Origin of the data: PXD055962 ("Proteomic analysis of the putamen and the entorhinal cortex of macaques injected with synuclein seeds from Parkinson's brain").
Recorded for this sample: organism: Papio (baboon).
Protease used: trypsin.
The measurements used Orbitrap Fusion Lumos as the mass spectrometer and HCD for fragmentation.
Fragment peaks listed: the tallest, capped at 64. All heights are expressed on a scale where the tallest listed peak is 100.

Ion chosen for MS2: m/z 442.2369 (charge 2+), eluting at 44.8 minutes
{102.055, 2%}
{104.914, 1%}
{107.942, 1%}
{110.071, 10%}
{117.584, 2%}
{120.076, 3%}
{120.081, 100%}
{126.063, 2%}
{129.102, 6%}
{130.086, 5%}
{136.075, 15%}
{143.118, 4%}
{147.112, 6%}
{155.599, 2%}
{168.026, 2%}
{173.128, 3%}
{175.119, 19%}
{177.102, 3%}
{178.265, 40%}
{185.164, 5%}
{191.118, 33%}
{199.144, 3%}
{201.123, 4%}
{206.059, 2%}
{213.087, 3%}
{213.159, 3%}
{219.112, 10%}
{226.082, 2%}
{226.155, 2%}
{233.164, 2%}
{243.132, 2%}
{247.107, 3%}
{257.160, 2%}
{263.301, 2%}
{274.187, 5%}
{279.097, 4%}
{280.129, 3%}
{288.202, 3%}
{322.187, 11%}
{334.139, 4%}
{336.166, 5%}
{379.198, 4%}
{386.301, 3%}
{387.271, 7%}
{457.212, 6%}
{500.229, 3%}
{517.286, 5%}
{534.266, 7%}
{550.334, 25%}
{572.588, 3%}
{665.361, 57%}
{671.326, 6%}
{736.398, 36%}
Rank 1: FADYLVR, near certain
Precursor error: -0.8 ppm
Intensity explained: 65%
Bonds covered: 6 of 6
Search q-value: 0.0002
Source protein: AVL9 cell migration associated (AVL9, A0A096P049)
Residues: 476-482
What each peak is: 120.081 is immonium F | 665.361 is y(5) | 736.398 is y(6) | 191.118 is a(2) | 550.334 is y(4) | 175.119 is y(1) | 136.075 is immonium Y | 219.112 is b(2) | 387.271 is y(3) | 185.164 is int. LV-CO | 274.187 is y(2) | 334.139 is b(3) | 279.097 is int. DY | 213.159 is int. LV | 257.160 is y(2)-NH3